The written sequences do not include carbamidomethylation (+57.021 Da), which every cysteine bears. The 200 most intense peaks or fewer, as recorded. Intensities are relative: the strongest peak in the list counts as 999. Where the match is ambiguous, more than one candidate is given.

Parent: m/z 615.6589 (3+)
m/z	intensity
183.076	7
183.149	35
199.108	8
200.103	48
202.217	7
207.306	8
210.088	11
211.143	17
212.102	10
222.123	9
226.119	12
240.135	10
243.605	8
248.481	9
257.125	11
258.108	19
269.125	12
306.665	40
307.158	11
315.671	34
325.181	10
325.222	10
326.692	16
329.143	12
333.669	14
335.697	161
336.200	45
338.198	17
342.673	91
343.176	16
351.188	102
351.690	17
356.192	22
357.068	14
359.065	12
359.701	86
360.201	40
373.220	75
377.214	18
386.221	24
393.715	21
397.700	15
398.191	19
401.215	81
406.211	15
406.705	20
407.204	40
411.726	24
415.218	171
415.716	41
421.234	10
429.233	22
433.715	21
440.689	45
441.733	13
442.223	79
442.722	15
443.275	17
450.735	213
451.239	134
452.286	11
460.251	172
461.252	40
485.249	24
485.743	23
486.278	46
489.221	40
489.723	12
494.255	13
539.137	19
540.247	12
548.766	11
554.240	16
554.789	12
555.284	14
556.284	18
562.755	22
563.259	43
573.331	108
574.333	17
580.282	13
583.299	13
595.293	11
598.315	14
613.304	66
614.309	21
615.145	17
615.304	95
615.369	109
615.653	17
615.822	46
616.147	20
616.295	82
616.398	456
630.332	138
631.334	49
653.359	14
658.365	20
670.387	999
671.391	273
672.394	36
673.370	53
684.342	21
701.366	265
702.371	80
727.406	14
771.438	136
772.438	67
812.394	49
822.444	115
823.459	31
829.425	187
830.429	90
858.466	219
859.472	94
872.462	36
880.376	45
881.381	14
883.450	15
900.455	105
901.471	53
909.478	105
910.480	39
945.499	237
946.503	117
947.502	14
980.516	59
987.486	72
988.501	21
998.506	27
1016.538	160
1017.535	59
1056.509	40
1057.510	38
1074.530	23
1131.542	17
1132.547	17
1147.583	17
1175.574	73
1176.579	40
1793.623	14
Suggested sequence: RATR[+0.9840]SGAQASSTPLSPTR 0.85; alternatively R[+0.9840]ATRSGAQASSTPLSPTR 0.15
The doubt is over which residue is modified.
Modified residues: citrullination on R4
Calculated mass: 1843.9500 Da
Error: +2.6 ppm
Explained intensity: 71%
Bonds covered: 11 of 17
Taxon: Homo sapiens
Precursor neutral mass: 1843.955 Da
Peak identities (top candidate):
y3 +PTR	373.220
y4 +S	460.251
y5 +L	573.331
y6 +P	670.387
y6²⁺	335.697
y7 +T	771.438
y7²⁺	386.221
y8 +S	858.466
y9 +S	945.499
y10 +A	1016.538
b4	486.278
b6 +SG	630.332
b6²⁺	315.671
b7 +A	701.366
b7²⁺	351.188
b8 +Q	829.425
b8²⁺	415.218
b9 +A	900.455
b9²⁺	450.735
b10 +S	987.486
b10²⁺	494.255
b11 +S	1074.530
b12 +T	1175.574
y3-NH3	356.192
y6-NH3	653.359
y6-H2O²⁺	326.692
y7-H2O²⁺	377.214
b5-NH3	556.284
b6-NH3	613.304
b6-H2O²⁺	306.665
b6-NH3²⁺	307.158
b7-NH3	684.342
b7-NH3²⁺	342.673
b8-NH3	812.394
b8-H2O²⁺	406.211
b8-NH3²⁺	406.705
b9-H2O²⁺	441.733
b9-NH3²⁺	442.223
b10-H2O²⁺	485.249
b10-NH3²⁺	485.743
b11-H2O	1056.509
a7	673.370
a12	1147.583
precursor³⁺	615.653
int(PL-CO)	183.149
int(TP)	199.108
int(AQ)	200.103
int(PL)	211.143
int(GAQ)	257.125
y6²⁺ isotope	336.200
b7-NH3²⁺ isotope	343.176
b7²⁺ isotope	351.690
b8²⁺ isotope	415.716
b9-NH3²⁺ isotope	442.722
b9²⁺ isotope	451.239
y4 isotope	461.252
y5 isotope	574.333
b6-NH3 isotope	614.309
b6 isotope	631.334
y6 isotope	671.391
y6 2nd isotope	672.394
b7 isotope	702.371
y7 isotope	772.438
b8 isotope	830.429
y8 isotope	859.472
y9 isotope	946.503
y9 2nd isotope	947.502
y10 isotope	1017.535
b11-H2O isotope	1057.510
b12 isotope	1176.579

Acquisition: Sample organism: Homo sapiens. The sample: material: exosomes (extracellular vesicles) from AML blasts; clinical group: acute myeloid leukemia; method: LC-MS/MS, Q Exactive. Proteolysis: trypsin. The technique used to fragment the peptides was HCD.